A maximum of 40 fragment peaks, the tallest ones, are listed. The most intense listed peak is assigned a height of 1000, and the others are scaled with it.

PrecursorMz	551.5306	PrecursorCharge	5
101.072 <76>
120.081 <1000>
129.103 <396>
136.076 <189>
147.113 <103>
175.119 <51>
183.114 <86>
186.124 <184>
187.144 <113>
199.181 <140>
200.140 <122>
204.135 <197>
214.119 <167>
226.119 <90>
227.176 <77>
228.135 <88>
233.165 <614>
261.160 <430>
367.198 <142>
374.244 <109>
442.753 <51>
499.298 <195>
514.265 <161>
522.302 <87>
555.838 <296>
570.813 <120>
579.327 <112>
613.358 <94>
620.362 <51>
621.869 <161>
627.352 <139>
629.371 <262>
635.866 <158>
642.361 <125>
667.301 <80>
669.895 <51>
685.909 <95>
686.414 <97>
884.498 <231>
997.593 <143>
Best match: LFDRAKVNVNLLIFLLNKKFYGK
ID confidence: near certain
Next best: -
Mods: none; Formula: C133H213N33O30; Calculated mass: 2752.6156 Da; Error: +0.4 ppm; Explained intensity: 88%; Protein: Ras GTPase-activating-like protein IQGAP1 (IQGAP1, P46940); Organism: Homo sapiens; Precursor neutral mass: 2752.617 Da
Fragment assignments:
120.081 immonium F
129.103 y1-H2O+
136.076 immonium Y
147.113 y1+
186.124 y2-H2O+
199.181 int(LL-CO)
200.140 int(AK)
204.135 y2+
214.119 int(VN)
227.176 int(LL)
228.135 int(NL)
233.165 a2+
261.160 b2+
367.198 y3+
374.244 int(LIF)
442.753 y7++
499.298 y8++
514.265 y4+
522.302 b9++
555.838 y9++
570.813 b10-NH3++
579.327 b10++
627.352 b11-NH3++
629.371 y10++
635.866 b11++
642.361 y5+
685.909 y11++
686.414 y11++ 13C
884.498 y7+
997.593 y8+

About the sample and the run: Sample from Homo sapiens. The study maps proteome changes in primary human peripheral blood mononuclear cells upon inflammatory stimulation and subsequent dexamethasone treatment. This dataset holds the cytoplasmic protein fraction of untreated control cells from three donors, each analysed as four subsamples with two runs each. Recorded for this sample: material: peripheral blood mononuclear cells; treatment: untreated control; extract: cytoplasmic proteins; method: LC-MS/MS, Q Exactive. Digestion protease: trypsin. Peptide fragmentation: HCD.